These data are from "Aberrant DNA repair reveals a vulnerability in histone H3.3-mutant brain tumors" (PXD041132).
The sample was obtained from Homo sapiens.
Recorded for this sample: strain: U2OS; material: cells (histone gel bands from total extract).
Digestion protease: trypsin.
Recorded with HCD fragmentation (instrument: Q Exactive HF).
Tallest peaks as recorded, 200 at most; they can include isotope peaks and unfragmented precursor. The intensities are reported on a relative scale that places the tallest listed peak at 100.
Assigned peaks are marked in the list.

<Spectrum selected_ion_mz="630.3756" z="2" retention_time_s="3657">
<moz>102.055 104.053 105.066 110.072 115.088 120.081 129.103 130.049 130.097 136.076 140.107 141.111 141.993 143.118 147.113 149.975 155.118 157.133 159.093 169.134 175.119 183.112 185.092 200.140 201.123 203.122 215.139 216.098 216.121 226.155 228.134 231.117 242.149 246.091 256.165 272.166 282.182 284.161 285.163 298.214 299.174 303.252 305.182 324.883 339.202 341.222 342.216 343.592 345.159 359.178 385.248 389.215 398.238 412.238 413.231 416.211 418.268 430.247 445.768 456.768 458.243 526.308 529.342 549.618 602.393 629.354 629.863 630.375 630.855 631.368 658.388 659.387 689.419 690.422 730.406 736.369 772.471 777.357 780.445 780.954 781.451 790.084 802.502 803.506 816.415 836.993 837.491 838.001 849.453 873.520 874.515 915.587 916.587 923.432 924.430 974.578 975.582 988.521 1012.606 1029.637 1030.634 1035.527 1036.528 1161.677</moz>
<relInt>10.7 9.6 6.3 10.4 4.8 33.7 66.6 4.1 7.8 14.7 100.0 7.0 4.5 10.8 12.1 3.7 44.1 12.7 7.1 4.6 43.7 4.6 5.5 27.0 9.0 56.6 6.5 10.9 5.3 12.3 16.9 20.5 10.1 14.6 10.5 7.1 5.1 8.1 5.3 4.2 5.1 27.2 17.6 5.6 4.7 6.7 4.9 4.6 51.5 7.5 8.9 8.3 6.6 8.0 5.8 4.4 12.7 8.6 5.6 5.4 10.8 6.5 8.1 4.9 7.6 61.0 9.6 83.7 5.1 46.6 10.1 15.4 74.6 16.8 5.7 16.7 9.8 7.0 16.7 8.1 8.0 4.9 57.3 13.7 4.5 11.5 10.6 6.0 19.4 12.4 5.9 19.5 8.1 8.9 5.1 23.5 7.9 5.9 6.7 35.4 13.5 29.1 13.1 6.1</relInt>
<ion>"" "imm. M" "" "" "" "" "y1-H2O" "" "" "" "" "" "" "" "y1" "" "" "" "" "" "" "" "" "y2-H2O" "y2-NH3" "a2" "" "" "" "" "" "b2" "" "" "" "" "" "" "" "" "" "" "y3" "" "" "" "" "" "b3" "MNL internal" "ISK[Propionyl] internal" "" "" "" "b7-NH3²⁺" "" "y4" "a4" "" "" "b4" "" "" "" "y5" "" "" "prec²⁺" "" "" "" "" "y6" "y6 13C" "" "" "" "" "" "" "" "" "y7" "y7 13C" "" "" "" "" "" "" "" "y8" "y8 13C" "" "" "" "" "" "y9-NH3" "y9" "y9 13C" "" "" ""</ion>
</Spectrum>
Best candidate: VMNLISK[Propionyl]LSAK (90%)
Mods: propionylation on K7 | Monoisotopic mass: 1258.7319 Da | Error: +3.8 ppm | Explained intensity: 41% | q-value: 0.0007